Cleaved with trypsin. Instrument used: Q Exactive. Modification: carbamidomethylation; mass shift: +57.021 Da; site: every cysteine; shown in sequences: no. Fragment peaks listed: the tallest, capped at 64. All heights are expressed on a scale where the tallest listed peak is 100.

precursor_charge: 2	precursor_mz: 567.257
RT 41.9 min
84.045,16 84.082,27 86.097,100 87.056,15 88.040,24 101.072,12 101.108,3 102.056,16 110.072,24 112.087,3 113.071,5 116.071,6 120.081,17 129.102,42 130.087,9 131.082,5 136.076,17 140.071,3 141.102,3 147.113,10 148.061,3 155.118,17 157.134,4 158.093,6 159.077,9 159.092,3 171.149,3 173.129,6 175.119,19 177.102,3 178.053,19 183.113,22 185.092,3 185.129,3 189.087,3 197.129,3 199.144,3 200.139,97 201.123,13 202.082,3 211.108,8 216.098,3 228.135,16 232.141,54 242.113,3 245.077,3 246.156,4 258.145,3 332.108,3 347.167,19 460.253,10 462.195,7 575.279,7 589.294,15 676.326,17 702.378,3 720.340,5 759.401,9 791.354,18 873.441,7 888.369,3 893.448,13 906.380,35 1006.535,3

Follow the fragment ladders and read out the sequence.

The precursor ion at m/z 567.257 carries charge 2+, so its neutral mass is 1132.499 Da.

y-ion ladder, read starting at the C-terminus, from H2O plus a proton (19.018):
y1 175.119: +156.101 = R
y2 232.141: +57.022 = G
y3 347.167: +115.026 = D
y4 462.195: +115.028 = D
y5 575.279: +113.084 = L/I
y6 676.326: +101.047 = T
y7 791.354: +115.028 = D
y8 906.380: +115.026 = D
From the final y ion to the whole peptide (MH+): 227.13 = perhaps A + R, or L/I + N, or Q + V (order unknown)

Result: [gap 227.13]DDTLDDGR, incomplete where a mass is shown. L is written for L/I.

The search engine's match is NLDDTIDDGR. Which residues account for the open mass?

- NL: calculated 227.127, observed 227.13
Calculated mass 1132.500 Da; observed 1132.499 Da.

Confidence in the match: 99%
Annotation:
y1+ 175.119
y2+ 232.141
y3+ 347.167
y4+ 462.195
y5+ 575.279
y6+ 676.326
y7+ 791.354
y8+ 906.380
b2+ 228.135
y1-NH3+ 158.093
y8-H2O+ 888.369
b2-NH3+ 211.108
a1+ 87.056
a2+ 200.139
internal DDT 332.108
imm L/I 86.097
imm D 88.040
imm R-NH3 112.087